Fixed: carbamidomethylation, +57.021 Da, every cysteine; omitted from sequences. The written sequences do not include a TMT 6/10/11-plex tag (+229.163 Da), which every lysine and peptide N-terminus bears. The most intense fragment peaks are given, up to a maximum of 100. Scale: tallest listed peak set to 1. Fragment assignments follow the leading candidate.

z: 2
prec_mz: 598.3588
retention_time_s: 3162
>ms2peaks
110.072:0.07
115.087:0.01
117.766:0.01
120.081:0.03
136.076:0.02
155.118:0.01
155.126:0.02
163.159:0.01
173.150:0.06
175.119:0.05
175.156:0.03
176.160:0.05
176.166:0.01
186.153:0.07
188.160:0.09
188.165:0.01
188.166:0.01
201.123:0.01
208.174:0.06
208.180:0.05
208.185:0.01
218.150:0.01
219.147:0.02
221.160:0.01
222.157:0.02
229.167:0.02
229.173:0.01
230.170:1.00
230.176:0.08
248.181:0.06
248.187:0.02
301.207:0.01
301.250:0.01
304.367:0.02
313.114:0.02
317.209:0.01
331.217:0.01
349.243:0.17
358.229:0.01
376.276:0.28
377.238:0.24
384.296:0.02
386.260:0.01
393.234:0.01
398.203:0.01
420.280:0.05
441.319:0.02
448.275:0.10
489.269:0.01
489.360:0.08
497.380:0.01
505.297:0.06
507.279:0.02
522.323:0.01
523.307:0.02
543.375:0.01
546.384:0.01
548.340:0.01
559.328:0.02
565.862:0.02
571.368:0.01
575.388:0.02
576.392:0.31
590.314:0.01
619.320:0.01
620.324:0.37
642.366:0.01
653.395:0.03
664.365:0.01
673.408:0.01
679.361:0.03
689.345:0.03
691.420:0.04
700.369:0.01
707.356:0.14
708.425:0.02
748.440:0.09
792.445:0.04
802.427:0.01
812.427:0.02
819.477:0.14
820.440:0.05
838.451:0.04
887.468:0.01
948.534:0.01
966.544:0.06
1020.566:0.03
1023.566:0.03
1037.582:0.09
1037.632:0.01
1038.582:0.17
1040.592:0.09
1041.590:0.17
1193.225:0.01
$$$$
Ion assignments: y1 at 376.276, y2 at 489.360, y3 at 576.392, y4 at 691.420, y5 at 748.440, y6 at 819.477, b1 at 377.238, b2 at 448.275, b3 at 505.297, b4 at 620.324, b5 at 707.356, b6 at 820.440, y4-H2O at 673.408, b5-H2O at 689.345, b6-H2O at 802.427, a1 at 349.243, a2 at 420.280, a5 at 679.361, a6 at 792.445, int SL at 201.123, F immonium at 120.081, cleaved tag at 230.170
Peptide: FAGDSLK
Assignment confidence: 0.99
Modified residues: only the fixed ones
Calculated mass: 1194.7014 Da
Matched intensity: 61%
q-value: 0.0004
Protein: Dystonin (DST, Q03001)
Position in protein: 1420-1426
Protein's organism: Homo sapiens
Precursor neutral mass: 1194.703 Da
Order not fixed by the main ion series: none

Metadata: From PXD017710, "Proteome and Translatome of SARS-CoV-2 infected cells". In terms of species, the sample is from Homo sapiens. Conditions of this sample: run type: fraction series; material: cells; fraction: 5. The peptides come from proteins digested with trypsin. Fragmentation by HCD; spectra measured on Q Exactive HF.